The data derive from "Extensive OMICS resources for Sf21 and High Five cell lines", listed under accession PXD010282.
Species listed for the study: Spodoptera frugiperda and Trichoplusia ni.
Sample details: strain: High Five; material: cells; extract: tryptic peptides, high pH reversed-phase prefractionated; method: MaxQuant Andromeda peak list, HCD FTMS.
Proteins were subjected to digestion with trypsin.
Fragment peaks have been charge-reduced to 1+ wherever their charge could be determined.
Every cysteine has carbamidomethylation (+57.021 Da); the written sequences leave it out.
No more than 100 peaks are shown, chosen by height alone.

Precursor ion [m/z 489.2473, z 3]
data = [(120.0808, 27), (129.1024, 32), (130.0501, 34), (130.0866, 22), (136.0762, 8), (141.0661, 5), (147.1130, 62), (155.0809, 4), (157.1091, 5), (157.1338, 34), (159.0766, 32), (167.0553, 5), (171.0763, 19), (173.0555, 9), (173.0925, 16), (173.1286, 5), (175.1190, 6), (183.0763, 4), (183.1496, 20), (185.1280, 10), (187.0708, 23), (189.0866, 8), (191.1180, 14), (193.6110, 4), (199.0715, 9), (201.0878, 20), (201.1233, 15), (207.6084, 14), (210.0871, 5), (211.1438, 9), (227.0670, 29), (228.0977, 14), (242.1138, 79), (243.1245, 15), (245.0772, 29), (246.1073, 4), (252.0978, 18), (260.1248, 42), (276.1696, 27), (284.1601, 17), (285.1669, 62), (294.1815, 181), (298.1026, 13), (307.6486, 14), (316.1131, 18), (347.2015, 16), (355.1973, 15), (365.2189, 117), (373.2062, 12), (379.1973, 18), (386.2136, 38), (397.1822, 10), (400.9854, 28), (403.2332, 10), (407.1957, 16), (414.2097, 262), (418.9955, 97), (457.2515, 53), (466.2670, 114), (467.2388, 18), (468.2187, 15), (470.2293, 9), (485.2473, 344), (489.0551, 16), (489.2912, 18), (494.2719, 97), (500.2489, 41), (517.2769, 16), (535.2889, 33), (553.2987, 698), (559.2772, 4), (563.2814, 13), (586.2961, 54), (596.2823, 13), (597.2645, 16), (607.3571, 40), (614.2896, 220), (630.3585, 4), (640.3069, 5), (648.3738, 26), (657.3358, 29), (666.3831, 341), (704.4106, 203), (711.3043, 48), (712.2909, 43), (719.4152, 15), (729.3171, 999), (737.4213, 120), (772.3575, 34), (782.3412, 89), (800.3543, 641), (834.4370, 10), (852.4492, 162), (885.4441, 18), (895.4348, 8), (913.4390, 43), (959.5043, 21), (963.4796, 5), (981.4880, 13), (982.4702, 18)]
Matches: {"RQEAEDALSTAFK": 0.99}
Modifications: none
Molecular formula: C62H100N18O23
Mass error: -0.5 ppm
Intensity explained: 86%
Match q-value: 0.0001
Protein: Leucine-rich PPR motif-containing protein, mitochondrial (LOC113497831, A0A7E5VYJ3)
Protein positions: 1265-1277
Protein's organism: Trichoplusia ni
Neutral mass: 1464.720 Da
Peak labels:
* 120.0808 = immonium F
* 129.1024 = y1-H2O
* 130.0866 = y1-NH3
* 147.1130 = y1
* 155.0809 = TA-H2O internal
* 157.1338 = AL-CO internal
* 159.0766 = DA-CO internal
* 171.0763 = ST-H2O internal
* 173.0925 = TA internal
* 173.1286 = LS-CO internal
* 183.0763 = EA-H2O internal
* 185.1280 = AL internal
* 187.0708 = DA internal
* 189.0866 = ST internal
* 201.0878 = EA internal
* 201.1233 = LS internal
* 207.6084 = b3 2+
* 227.0670 = ED-H2O internal
* 242.1138 = STA-H2O internal
* 243.1245 = b4 2+
* 245.0772 = ED internal
* 260.1248 = STA internal
* 276.1696 = y2-H2O
* 285.1669 = b2
* 294.1815 = y2
* 298.1026 = AED-H2O internal
* 307.6486 = b5 2+
* 316.1131 = AED internal
* 365.2189 = y3
* 373.2062 = ALST internal
* 386.2136 = a3
* 397.1822 = b3-NH3
* 407.1957 = STAF internal
* 414.2097 = b3
* 457.2515 = a4
* 466.2670 = y4
* 467.2388 = b4-H2O
* 468.2187 = b4-NH3
* 485.2473 = b4
* 535.2889 = y5-H2O
* 553.2987 = y5
* 586.2961 = a5
* 596.2823 = b5-H2O
* 597.2645 = b5-NH3
* 614.2896 = b5
* 648.3738 = y6-H2O
* 666.3831 = y6
* 711.3043 = b6-H2O
* 712.2909 = b6-NH3
* 719.4152 = y7-H2O
* 729.3171 = b6
* 737.4213 = y7
* 772.3575 = a7
* 782.3412 = b7-H2O
* 800.3543 = b7
* 834.4370 = y8-H2O
* 852.4492 = y8
* 885.4441 = a8
* 895.4348 = b8-H2O
* 913.4390 = b8
* 963.4796 = y9-H2O
* 981.4880 = y9